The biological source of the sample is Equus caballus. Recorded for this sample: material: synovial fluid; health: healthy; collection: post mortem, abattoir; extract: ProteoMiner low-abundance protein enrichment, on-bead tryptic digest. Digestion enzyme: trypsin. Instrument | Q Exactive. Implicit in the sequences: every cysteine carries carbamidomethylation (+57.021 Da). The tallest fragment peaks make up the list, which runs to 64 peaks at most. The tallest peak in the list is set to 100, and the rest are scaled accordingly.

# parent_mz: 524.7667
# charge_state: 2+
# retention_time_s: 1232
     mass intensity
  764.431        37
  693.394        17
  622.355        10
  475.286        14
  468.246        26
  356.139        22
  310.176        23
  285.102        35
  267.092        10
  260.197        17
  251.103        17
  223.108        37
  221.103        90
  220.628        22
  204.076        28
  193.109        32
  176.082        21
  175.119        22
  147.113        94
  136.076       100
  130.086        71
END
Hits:
1. M(+15.99)HAAFGGTLK, secure
Mods: oxidation on M1
Formula: C46H73N13O13S
Bond coverage: 6 of 9
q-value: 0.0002
Stretches of unproven order: M1-H2, G6-T8
Ion assignments:
mz,ion
130.086,y1-NH3+
147.113,y1+
221.103,b2-CH4SO+
260.197,y2+
267.092,b2-H2O+
285.102,b2+
356.139,b3+
475.286,y5+
622.355,y6+
693.394,y7+
764.431,y8+